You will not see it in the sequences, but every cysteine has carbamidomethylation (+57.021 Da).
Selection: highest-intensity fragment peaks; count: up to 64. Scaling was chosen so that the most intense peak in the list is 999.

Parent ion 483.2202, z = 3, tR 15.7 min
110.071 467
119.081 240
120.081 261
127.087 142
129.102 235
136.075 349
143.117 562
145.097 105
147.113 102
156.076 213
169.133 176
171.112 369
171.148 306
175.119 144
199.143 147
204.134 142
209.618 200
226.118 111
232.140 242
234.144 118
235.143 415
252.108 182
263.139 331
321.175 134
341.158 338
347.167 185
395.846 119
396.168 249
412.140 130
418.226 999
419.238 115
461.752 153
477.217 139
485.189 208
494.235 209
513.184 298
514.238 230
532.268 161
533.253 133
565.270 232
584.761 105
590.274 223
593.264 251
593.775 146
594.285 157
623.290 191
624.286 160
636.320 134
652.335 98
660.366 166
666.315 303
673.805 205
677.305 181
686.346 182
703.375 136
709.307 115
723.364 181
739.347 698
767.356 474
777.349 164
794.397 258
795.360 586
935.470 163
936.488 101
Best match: EFHLNESGDPSSK picked at isotope +1 (highly likely)
Modifications: none
Formula: C61H91N17O24
Calculated mass: 1445.6423 Da
Precursor neutral mass: 1446.639 Da (M+1 peak)
Annotation:
| m/z | ion |
|---|---|
| 418.226 | y4 |
| 110.071 | immonium H |
| 120.081 | immonium F |
| 396.168 | b3-18 |
| 129.102 | y1-18 |
| 590.274 | y6 |
| 494.235 | int HLNE |
| 209.618 | y4^2 |
| 623.290 | b5-18 |
| 677.305 | y7 |
| 321.175 | y3 |
| 533.253 | y5 |
| 234.144 | y2 |
| 147.113 | y1 |

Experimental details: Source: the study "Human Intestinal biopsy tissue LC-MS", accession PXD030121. This one is from Homo sapiens. Sample conditions: material: colon biopsy tissue; clinical group: severe ulcerative colitis; treatment: none (no infliximab history). Digest: trypsin. MS instrument: Orbitrap Exploris 480 | fragmentation: HCD.